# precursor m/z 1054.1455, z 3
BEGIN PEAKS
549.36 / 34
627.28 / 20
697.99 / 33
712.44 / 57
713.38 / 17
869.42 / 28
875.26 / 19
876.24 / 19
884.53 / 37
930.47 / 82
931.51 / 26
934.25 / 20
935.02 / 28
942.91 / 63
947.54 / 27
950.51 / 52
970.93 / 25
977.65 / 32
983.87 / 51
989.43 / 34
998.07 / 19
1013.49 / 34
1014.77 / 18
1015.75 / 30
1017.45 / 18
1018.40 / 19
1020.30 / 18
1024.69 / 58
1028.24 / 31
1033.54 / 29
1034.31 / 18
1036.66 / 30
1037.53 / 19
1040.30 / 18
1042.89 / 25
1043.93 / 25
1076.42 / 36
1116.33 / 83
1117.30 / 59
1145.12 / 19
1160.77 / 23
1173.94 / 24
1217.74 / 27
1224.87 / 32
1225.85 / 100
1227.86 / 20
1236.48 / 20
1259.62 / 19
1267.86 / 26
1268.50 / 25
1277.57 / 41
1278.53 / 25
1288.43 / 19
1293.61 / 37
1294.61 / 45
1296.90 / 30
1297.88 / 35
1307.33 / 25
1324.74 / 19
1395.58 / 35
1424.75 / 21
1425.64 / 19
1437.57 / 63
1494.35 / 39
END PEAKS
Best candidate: LLDGDLTSDPSYFQN(deam)VTGC(cam)SNYYNFLR
Conf.: 45%
Other possibilities: LLDGDLTSDPSYFQ(deam)NVTGC(cam)SNYYNFLR (prob. 10%)
Peak annotations (top candidate): y18 2+ = 1116.33, b9 = 930.47, y15 2+ = 942.91, b25 2+ = 1437.57, y5 = 712.44, b12 = 1277.57, y10 = 1293.61, y8 = 1076.42, y7 = 989.43, y4 = 549.36, y11 2+ = 697.99, b22 2+ = 1224.87, b9 13C = 931.51, y21 2+ = 1267.86, b12 13C = 1278.53, b19 2+ = 1042.89, y19 2+ = 1173.94, b13 = 1424.75, b6 = 627.28, y9 = 1236.48, b12-H2O = 1259.62, b13 13C = 1425.64, y5 13C = 713.38

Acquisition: The sample under study is from Homo sapiens. Sample details: method: Orbitrap Fusion Lumos, trypsin digest, CID. Protease: trypsin. The spectra were recorded with CID fragmentation. Fragment m/z values are accurate only to about 0.5.